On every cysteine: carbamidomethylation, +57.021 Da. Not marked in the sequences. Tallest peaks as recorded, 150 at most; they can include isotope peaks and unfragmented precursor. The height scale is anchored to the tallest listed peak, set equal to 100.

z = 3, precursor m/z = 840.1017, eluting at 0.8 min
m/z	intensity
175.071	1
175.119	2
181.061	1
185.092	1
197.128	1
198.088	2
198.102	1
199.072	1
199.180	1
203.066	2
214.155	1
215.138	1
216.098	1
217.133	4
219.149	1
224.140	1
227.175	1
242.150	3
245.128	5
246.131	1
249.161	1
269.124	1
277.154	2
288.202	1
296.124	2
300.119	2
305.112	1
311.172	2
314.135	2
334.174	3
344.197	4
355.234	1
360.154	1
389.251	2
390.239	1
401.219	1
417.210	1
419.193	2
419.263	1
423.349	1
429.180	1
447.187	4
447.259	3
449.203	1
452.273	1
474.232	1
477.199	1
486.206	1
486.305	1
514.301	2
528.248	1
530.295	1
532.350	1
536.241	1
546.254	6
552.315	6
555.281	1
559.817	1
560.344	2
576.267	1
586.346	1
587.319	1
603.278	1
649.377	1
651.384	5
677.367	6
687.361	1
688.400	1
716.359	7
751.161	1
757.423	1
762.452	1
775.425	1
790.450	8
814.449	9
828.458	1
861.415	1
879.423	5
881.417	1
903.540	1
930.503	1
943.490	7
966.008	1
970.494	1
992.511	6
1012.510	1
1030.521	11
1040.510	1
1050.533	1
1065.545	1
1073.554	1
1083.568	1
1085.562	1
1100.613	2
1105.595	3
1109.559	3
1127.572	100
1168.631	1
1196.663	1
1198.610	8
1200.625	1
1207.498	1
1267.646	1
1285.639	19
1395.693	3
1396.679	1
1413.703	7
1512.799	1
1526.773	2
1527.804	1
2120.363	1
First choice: SDPFVGLYLLQSAPSEYVYTLR - highly likely or SDPFVGLYLLQGTPSEYVYTLR - less likely
Modifications: none
Bond coverage: 20 of 21
Order not fixed by the main ion series: S1-D2
Marked peaks (best match): 175.071 a2, 175.119 y1, 185.092 internal-PS, 197.128 internal-TL-18, 198.088 internal-QS-18, 199.180 internal-LL-28, 203.066 b2, 214.155 internal-LQ-28, 215.138 internal-TL, 216.098 internal-QS, 217.133 internal-PF-28, 227.175 internal-LL, 242.150 internal-LQ, 245.128 internal-PF, 246.131 internal-PF 13C, 249.161 internal-LY-28, 277.154 internal-LY, 288.202 y2, 296.124 internal-PSE-18, 300.119 b3, 314.135 internal-PSE, 334.174 internal-GLY, 344.197 internal-PFV, 355.234 internal-LLQ, 360.154 internal-DPF, 389.251 y3, 390.239 internal-LYL, 401.219 internal-PFVG, 419.193 a4, 429.180 b4-18, 447.187 b4, 447.259 internal-GLYL, 477.199 internal-PSEY, 514.301 internal-PFVGL, 528.248 b5-18, 546.254 b5, 552.315 y4, 555.281 y9-18(2+), 576.267 internal-PSEYV, 603.278 b6, 651.384 y5, 677.367 internal-PFVGLY, 716.359 b7, 814.449 y6, 861.415 b8-18, 879.423 b8, 943.490 y7, 992.511 b9, 1012.510 y8-18, 1030.521 y8, 1105.595 b10, 1109.559 y9-18, 1127.572 y9, 1198.610 y10, 1267.646 y11-18, 1285.639 y11, 1395.693 y12-18, 1396.679 y12-17, 1413.703 y12, 1526.773 y13

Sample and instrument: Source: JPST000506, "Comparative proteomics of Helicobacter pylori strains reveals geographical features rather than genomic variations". Recorded for this sample: organism: Helicobacter pylori. Digest: trypsin.